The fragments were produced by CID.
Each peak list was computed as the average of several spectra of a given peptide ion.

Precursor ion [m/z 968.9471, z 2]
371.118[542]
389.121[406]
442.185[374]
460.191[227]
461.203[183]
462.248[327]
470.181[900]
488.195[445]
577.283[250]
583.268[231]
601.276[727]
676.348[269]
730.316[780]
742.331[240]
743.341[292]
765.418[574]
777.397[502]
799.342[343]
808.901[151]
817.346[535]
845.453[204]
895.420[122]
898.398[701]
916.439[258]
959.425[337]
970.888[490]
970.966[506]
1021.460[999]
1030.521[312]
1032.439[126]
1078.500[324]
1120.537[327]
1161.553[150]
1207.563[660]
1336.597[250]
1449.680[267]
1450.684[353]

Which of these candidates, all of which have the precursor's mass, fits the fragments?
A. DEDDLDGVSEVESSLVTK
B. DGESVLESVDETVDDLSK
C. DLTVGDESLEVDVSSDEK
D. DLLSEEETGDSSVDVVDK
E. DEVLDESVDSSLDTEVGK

B = DGESVLESVDETVDDLSK.

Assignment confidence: 99%
Matched peaks: 462.248 (y4), 577.283 (y5), 676.348 (y6), 777.397 (y7), 1021.460 (y9), 1120.537 (y10), 1207.563 (y11), 1336.597 (y12), 1449.680 (y13), 389.121 (b4), 488.195 (b5), 601.276 (b6), 730.316 (b7), 817.346 (b8), 916.439 (b9), 371.118 (b4-H2O), 470.181 (b5-H2O), 583.268 (b6-H2O), 799.342 (b8-H2O), 898.398 (b9-H2O), 1450.684 (y13 isotope)